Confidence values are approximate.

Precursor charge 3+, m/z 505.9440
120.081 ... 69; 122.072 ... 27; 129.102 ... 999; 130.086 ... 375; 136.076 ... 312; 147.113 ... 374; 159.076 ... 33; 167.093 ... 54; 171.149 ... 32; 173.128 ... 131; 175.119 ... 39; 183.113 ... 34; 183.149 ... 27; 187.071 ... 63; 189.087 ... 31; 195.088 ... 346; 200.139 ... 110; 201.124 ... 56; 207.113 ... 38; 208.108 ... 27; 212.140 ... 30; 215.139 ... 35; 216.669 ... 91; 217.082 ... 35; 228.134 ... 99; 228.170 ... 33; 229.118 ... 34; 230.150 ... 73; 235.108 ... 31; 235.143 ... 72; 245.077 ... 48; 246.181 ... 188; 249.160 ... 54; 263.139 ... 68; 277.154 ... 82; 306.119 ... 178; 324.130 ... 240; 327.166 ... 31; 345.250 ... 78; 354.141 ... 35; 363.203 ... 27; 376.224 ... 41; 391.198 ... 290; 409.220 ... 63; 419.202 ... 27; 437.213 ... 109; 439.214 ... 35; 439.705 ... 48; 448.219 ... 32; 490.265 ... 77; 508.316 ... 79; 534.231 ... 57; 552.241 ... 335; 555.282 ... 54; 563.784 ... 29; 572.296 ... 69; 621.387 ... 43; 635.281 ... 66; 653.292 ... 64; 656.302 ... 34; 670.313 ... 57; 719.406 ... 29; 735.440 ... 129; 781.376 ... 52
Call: HGEIDTKNLYVVK
Probability: 0.99
Other contenders: none in contention
Mass error: +0.6 ppm
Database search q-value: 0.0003
Order not fixed by the main ion series: H1-G2
Peak assignments: y1-H2O = 129.102 | y1-NH3 = 130.086 | imm Y = 136.076 | y1 = 147.113 | internal GE-CO = 159.076 | a2 = 167.093 | y3^2+ = 173.128 | internal GE = 187.071 | internal DT-CO = 189.087 | b2 = 195.088 | internal NL-CO = 200.139 | internal ID-CO = 201.124 | internal TK-H2O = 212.140 | internal DT = 217.082 | internal NL = 228.134 | y2-H2O = 228.170 | internal ID = 229.118 | internal TK = 230.150 | internal YV-CO = 235.143 | y2 = 246.181 | internal LY-CO = 249.160 | internal YV = 263.139 | internal LY = 277.154 | b3-H2O = 306.119 | b3 = 324.130 | y3 = 345.250 | internal LYV = 376.224 | b7^2+ = 391.198 | a4 = 409.220 | b4-H2O = 419.202 | b4 = 437.213 | b8-H2O^2+ = 439.214 | b8-NH3^2+ = 439.705 | b8^2+ = 448.219 | internal NLYV = 490.265 | y4 = 508.316 | b5-H2O = 534.231 | b5 = 552.241 | b6-H2O = 635.281 | b6 = 653.292 | y6 = 735.440 | b7 = 781.376

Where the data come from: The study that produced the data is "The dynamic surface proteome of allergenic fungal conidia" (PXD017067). Protein cleavage by trypsin. Mass spectrometer used: Q Exactive.